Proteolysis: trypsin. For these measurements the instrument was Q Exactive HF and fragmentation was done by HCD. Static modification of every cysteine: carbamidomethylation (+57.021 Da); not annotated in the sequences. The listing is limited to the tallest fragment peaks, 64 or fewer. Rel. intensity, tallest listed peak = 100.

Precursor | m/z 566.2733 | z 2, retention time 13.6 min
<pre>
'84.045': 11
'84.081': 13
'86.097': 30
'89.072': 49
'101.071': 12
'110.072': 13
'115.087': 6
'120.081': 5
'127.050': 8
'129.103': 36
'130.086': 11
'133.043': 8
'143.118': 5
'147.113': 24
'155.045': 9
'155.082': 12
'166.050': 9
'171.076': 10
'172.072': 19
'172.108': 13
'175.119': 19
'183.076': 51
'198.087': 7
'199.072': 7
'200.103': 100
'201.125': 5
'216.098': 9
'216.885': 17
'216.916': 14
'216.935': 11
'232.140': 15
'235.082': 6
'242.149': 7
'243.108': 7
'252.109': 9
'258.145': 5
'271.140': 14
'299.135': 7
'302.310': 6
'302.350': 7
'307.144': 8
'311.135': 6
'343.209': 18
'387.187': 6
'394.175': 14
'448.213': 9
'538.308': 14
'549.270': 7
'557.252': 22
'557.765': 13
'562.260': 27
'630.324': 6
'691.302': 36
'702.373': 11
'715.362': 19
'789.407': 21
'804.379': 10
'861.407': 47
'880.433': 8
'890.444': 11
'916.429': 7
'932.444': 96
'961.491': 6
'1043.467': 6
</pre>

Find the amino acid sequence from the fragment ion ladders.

The precursor ion (m/z 566.2733, charge 2+) has a neutral mass of 1130.532 Da.

Start at 19.018 (water plus a proton) and follow the y series from the C-terminus:
y1 175.119: +156.101 = R
y2 232.140: +57.021 = G
y4 448.213: +216.073 = a gap, perhaps D + T, or E + S
y5 562.260: +114.047 = N
y6 691.302: +129.042 = E
y7 804.379: +113.077 = L/I
y8 861.407: +57.028 = G
y9 932.444: +71.037 = A
Gap from the last y ion to MH+: 199.10 = a gap, perhaps A + Q

b ions, from the N-terminus, starting at a proton (1.007):
b2 200.103: +199.096 = a gap, perhaps A + Q
b3 271.140: +71.037 = A

So far the sequence reads [199.096]AGLEN[216.073]GR, with masses in place of the unread parts. Mass does not tell L from I, so L stands for either.

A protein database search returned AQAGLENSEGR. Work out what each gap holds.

199.096 = AQ (calculated 199.096)
216.073 = SE (calculated 216.075)
Calculated mass 1130.532 Da; observed 1130.532 Da.

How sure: very high, 99%
Peak annotations: 200.103 b2 | 932.444 y9 | 183.076 b2-NH3 | 861.407 y8 | 691.302 y6 | 86.097 Imm-L/I | 562.260 y5 | 175.119 y1 | 232.140 y2 | 271.140 b3 | 557.765 p-NH3++ | 172.108 a2 | 101.071 Imm-Q | 84.045 Imm-E-H2O | 804.379 y7 | 448.213 y4 | 242.149 int AGL | 1043.467 y10-NH3 | 311.135 b4-NH3